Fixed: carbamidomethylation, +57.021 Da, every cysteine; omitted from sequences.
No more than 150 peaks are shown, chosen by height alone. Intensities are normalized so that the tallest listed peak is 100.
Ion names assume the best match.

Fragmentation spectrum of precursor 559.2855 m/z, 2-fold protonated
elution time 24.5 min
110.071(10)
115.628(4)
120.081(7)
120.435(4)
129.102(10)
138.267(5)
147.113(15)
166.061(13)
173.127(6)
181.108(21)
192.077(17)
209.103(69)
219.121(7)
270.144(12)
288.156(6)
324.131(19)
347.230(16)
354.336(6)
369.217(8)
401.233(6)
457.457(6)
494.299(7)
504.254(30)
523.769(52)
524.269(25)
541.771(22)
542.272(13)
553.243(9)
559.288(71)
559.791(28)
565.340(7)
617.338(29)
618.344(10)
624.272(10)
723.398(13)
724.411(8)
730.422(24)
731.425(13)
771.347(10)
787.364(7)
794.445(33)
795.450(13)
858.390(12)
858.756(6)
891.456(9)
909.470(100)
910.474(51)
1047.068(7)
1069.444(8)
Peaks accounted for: 909.470 y9; 559.288 prec(2+); 209.103 b2; 523.769 y10(2+); 910.474 y9 13C; 794.445 y8; 559.791 prec(2+) 13C; 524.269 y10(2+) 13C; 181.108 a2; 324.131 b3; 347.230 y3; 147.113 y1; 795.450 y8 13C; 723.398 y7; 858.390 b9; 771.347 b8; 624.272 b7; 129.102 y1-18; 110.071 imm. H; 553.243 b6; 891.456 y9-18; 120.081 imm. F; 565.340 y5; 494.299 y4
Matches:
  AHDASAAFSLK	99%
Chemical formula: C49H76N14O16
Calculated monoisotopic mass: 1116.5564 Da
Mass error: +0.1 ppm
Share of listed intensity explained: 69%
Backbone bonds with an ion: 9 of 10
Source protein: DUF4232 domain-containing protein (FEAC_03240, A0A0D8FYV9)
Location: 139-149
Termini: one end was not made by the enzyme

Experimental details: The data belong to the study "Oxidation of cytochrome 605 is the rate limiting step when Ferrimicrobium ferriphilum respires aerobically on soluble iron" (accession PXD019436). Organism of origin: Ferrimicrobium acidiphilum DSM 19497. Peptides were generated by digestion with trypsin. Fragmentation was carried out by HCD, with Orbitrap Fusion as the instrument.